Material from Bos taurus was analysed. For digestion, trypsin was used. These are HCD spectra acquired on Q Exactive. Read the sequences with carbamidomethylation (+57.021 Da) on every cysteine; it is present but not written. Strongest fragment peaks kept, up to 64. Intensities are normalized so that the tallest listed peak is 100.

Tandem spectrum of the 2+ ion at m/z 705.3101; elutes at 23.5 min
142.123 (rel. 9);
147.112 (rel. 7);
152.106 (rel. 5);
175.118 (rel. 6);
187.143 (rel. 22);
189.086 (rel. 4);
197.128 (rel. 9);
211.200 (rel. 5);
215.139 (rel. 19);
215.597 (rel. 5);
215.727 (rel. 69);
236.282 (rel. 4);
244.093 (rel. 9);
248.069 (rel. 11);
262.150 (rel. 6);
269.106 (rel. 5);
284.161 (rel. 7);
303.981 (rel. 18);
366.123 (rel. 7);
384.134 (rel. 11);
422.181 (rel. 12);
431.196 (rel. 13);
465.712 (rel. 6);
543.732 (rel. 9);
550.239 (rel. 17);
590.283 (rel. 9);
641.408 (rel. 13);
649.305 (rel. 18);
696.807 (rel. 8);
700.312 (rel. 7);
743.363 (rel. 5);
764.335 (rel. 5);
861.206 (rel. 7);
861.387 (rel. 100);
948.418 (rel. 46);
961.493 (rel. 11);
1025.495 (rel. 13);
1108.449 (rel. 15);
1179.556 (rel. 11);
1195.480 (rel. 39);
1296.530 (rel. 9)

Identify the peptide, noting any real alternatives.
ITSCSPDVQCSR
Certainty: 99%

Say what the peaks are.
y1 175.118 | a2 187.143 | int TS 189.086 | b2-18 197.128 | b2 215.139 | int SC 248.069 | y2 262.150 | b3-18 284.161 | y3 422.181 | y7^2+ 431.196 | y8-18^2+ 465.712 | y4 550.239 | y5 649.305 | y6 764.335 | y7 861.387 | y8 948.418 | y9 1108.449 | y10 1195.480 | y11 1296.530

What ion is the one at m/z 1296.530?
You are looking at y11 at m/z 1296.530, which corresponds to the last 11 residues (TSCSPDVQCSR), charge 1+.

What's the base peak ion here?
The signal at m/z 861.387 is annotated y7: the last 7 residues (PDVQCSR), charge 1+.

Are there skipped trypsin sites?
No missed cleavages.